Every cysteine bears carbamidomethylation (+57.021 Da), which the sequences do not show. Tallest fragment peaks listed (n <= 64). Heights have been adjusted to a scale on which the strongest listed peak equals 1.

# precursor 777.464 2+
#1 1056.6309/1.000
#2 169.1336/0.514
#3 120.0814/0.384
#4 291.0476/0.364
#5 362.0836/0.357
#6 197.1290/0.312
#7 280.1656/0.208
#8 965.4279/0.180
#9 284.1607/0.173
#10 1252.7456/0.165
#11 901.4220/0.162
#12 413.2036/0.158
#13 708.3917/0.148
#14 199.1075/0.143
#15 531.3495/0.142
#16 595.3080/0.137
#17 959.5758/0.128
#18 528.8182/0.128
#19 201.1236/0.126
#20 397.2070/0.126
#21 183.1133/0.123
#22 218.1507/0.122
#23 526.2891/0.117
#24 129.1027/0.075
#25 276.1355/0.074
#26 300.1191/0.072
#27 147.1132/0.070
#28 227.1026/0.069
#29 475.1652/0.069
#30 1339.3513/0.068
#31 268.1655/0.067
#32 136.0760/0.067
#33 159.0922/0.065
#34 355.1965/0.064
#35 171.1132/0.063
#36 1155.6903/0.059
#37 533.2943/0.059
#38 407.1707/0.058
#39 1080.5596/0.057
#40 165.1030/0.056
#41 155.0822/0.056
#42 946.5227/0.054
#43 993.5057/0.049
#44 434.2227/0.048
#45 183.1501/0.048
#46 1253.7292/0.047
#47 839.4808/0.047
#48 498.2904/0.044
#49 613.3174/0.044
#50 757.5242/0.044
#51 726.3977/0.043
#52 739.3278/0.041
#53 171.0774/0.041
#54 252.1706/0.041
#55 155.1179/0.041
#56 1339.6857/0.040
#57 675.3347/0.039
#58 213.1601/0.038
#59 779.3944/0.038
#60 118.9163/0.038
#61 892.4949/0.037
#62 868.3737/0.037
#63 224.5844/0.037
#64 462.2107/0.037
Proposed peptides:
#1 LSTPVPSDLISIIAK (99%)
Calculated monoisotopic mass: 1552.9076 Da | Explained intensity: 37% | Bonds covered: 9 of 14 | Protein's organism: Sordaria macrospora | Precursor neutral mass: 1552.913 Da | Order not shown by the fragments: L1-S2, S7-D8, S11-I13
Annotation: 129.1027 = y1-H2O, 147.1132 = y1, 183.1133 = b2-H2O, 201.1236 = b2, 218.1507 = y2, 284.1607 = b3-H2O, 300.1191 = internal PSD, 413.2036 = internal PSDL, 498.2904 = b5, 526.2891 = internal PSDLI, 528.8182 = y10(2+), 531.3495 = y5, 613.3174 = internal PSDLIS, 757.5242 = y7, 779.3944 = b8-H2O, 959.5758 = y9, 1056.6309 = y10, 1155.6903 = y11, 1252.7456 = y12

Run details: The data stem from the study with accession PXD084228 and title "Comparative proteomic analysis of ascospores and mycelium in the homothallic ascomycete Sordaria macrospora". The sample was taken from Sordaria macrospora. Sample details: genotype: wild type; medium: SWG medium. Protease: trypsin. Acquisition: HCD on Q Exactive HF.